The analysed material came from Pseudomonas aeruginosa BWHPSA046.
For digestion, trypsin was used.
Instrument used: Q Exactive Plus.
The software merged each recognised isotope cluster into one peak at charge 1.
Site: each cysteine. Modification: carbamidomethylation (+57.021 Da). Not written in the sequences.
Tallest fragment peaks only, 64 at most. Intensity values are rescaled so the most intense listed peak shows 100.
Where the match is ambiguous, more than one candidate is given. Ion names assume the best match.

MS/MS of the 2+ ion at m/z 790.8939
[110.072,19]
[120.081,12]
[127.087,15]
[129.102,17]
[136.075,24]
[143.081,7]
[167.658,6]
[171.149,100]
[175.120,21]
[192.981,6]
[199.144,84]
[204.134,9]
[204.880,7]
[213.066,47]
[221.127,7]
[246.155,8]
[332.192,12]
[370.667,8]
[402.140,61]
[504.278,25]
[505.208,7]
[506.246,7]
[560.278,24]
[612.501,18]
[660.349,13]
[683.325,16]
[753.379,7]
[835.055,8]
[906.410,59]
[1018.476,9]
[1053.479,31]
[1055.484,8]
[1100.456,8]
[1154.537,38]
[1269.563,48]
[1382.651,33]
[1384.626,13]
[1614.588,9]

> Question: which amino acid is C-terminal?
Lysine [K].

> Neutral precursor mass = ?
It is 1579.773 Da, since (m/z − 1.00728) × 2 gives that value.

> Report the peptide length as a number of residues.
It has 15 residues.

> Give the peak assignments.
120.081 immonium F, 129.102 y1-18, 171.149 a2, 199.144 b2, 204.134 y2, 332.192 y3, 504.278 y5, 683.325 y13-17^2, 906.410 y9, 1053.479 y10, 1154.537 y11, 1269.563 y12, 1382.651 y13

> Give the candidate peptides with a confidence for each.
VVLDTFDSAETAQGK
Probability: 99%
Close rivals: none

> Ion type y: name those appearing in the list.
y2, y3, y5, y9, y10, y11, y12 and y13.

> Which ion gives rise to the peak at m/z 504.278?
That peak, m/z 504.278, is y5: the last 5 residues (TAQGK), charge 1+.

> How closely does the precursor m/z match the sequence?
+0.2 ppm, based on a calculated m/z of 790.8938.

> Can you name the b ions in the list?
b2.